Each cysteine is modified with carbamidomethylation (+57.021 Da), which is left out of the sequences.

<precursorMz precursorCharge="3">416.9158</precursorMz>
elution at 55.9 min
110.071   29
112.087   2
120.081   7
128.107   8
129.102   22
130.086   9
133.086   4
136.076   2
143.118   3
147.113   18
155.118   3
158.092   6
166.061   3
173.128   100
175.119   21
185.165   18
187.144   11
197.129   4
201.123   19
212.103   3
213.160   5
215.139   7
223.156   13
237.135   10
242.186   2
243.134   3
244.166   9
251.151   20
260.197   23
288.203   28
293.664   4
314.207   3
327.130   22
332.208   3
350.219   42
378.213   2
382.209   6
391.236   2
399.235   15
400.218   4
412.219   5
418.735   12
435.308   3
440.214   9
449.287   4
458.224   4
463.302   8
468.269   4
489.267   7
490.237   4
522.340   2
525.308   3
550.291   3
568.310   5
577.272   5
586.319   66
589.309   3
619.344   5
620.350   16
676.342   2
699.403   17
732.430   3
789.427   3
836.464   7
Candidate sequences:
1. TVIVHLPGGDLK [near certain, 99%]
Modified residues: none | Error: +1.4 ppm | Intensity explained: 70% | Backbone bonds with an ion: 8 of 11 | Source protein: Diaminopimelate epimerase (dapF, A0A857DKN6) | Location: 241-252 | Order not shown by the fragments: T1-V2, G8-D10
Annotated peaks:
110.071   29 "imm. H"
112.087   2 "unassigned"
120.081   7 "unassigned"
128.107   8 "unassigned"
129.102   22 "y1-H2O"
130.086   9 "y1-NH3"
133.086   4 "unassigned"
136.076   2 "unassigned"
143.118   3 "unassigned"
147.113   18 "y1"
155.118   3 "unassigned"
158.092   6 "unassigned"
166.061   3 "unassigned"
173.128   100 "a2"
175.119   21 "unassigned"
185.165   18 "internal VI-CO"
187.144   11 "unassigned"
197.129   4 "unassigned"
201.123   19 "b2"
212.103   3 "internal PGG"
213.160   5 "internal VI"
215.139   7 "unassigned"
223.156   13 "internal HL-CO"
237.135   10 "internal VH"
242.186   2 "y2-H2O"
243.134   3 "unassigned"
244.166   9 "unassigned"
251.151   20 "internal HL"
260.197   23 "y2"
288.203   28 "unassigned"
293.664   4 "y6++"
314.207   3 "b3"
327.130   22 "internal PGGD"
332.208   3 "unassigned"
350.219   42 "internal IVH"
378.213   2 "unassigned"
382.209   6 "unassigned"
391.236   2 "unassigned"
399.235   15 "unassigned"
400.218   4 "unassigned"
412.219   5 "unassigned"
418.735   12 "y8++"
435.308   3 "unassigned"
440.214   9 "internal PGGDL"
449.287   4 "internal VIVH"
458.224   4 "unassigned"
463.302   8 "internal IVHL"
468.269   4 "y9++"
489.267   7 "y5"
490.237   4 "unassigned"
522.340   2 "unassigned"
525.308   3 "unassigned"
550.291   3 "unassigned"
568.310   5 "y6-H2O"
577.272   5 "unassigned"
586.319   66 "y6"
589.309   3 "unassigned"
619.344   5 "unassigned"
620.350   16 "unassigned"
676.342   2 "unassigned"
699.403   17 "y7"
732.430   3 "unassigned"
789.427   3 "unassigned"
836.464   7 "y8"

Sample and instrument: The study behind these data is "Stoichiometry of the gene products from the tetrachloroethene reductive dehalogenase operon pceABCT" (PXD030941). In terms of species, the sample is from Dehalobacter restrictus. Protein digestion was performed with trypsin. Instrument used: Orbitrap Exploris 480. Fragmentation used: HCD.